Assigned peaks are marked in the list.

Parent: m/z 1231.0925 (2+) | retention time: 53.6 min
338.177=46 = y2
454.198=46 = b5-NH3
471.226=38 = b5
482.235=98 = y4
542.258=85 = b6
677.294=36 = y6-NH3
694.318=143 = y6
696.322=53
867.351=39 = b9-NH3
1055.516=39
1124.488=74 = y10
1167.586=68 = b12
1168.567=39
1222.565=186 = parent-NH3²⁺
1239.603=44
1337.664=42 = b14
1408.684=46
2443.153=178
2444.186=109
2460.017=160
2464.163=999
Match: AQGVDANNNAVIAVNTTNPDGSYR
P(correct): 90%
Alternative assignments: none
Mods: none; Theoretical neutral mass: 2460.1629 Da; Error: +3.0 ppm; Intensity explained: 35%; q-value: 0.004; Precursor neutral mass: 2460.170 Da; Order not fixed by the main ion series: A1-D5, N7-I12, A13-V14, N15-N18, P19-D20, G21-S22, Y23-R24

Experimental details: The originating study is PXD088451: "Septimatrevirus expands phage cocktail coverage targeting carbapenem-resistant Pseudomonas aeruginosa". Protease used: trypsin. Mass spectrometer used: timsTOF HT.